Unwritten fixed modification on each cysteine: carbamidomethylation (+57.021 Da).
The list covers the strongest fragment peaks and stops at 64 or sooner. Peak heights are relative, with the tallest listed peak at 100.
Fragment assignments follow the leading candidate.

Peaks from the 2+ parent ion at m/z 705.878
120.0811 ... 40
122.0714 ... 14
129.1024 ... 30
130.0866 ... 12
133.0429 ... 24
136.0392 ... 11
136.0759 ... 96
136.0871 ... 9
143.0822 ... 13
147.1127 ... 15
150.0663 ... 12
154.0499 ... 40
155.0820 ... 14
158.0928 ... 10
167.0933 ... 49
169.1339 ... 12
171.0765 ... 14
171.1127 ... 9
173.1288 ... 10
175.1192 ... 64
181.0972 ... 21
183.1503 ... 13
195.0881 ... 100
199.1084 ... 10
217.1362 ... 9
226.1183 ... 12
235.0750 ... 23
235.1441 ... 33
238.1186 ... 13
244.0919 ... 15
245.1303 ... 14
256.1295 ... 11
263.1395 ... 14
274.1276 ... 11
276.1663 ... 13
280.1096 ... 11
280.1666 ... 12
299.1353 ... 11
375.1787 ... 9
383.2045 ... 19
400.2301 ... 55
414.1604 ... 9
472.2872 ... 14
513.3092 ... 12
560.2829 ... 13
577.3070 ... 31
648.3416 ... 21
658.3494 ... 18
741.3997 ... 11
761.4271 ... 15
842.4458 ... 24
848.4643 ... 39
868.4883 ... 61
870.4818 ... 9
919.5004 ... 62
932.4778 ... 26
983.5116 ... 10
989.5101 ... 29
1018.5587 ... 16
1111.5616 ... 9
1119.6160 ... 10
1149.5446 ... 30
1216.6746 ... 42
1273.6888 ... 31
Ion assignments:
- b2, 195.0881
- y1, 175.1192
- y9, 919.5004
- a2, 167.0933
- y12, 1216.6746
- immonium F, 120.0811
- y8, 848.4643
- y13, 1273.6888
- y5, 577.3070
- y6, 648.3416
- y10, 1018.5587
- y7, 761.4271
- internal-GPT-H2O, 238.1186
- y5-NH3, 560.2829
- internal-GPT, 256.1295
- b3-H2O, 274.1276
- y1-NH3, 158.0928
- y11, 1119.6160
- b4-H2O, 375.1787
ID: HGPTVASLAPTFGR (near certain, 99%)
PTMs: none | Formula: C63H99N19O18 | Taxon: Proteus mirabilis

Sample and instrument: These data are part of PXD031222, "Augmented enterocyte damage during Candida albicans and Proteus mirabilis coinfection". The study covers Candida albicans and Proteus mirabilis HI4320. Proteins were cut into peptides with trypsin. Instrument: Q Exactive HF.